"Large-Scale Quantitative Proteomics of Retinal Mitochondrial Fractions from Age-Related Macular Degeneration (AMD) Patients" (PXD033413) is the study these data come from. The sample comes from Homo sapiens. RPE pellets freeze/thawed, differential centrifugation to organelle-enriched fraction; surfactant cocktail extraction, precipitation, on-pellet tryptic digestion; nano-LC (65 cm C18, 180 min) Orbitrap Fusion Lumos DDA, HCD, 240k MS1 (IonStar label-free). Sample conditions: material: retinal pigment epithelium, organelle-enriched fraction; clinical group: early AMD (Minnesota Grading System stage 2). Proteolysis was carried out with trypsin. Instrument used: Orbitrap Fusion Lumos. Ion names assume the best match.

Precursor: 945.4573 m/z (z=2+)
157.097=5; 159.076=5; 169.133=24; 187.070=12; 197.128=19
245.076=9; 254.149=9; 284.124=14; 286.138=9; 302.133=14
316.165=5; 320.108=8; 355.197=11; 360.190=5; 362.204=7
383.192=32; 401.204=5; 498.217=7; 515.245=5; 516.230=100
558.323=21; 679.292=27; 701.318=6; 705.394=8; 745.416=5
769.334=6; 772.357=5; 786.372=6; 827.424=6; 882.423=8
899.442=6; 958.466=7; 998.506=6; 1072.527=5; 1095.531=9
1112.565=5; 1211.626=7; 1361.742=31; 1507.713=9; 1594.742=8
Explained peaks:
b2	157.097
int. GE-CO	159.076
int. PV-CO	169.133
int. GE	187.070
int. PV	197.128
y2-H2O	245.076
int. PVG	254.149
b3	286.138
y3	320.108
int. VYP	360.190
int. PVGE	383.192
y5-H2O	498.217
y5	516.230
y6	679.292
b8-NH3	769.334
b8	786.372
b9-NH3	882.423
b9	899.442
b10	998.506
b11-NH3	1095.531
b11	1112.565
b12	1211.626
Best hit: GVEVTDNALVNVYPVGED
Certainty: high, 99%
Protein match: Retinoid isomerohydrolase (RPE65, Q16518) | Taxon: Homo sapiens | Order not shown by the fragments: G1-V2, V4-A8, P14-V15, G16-D18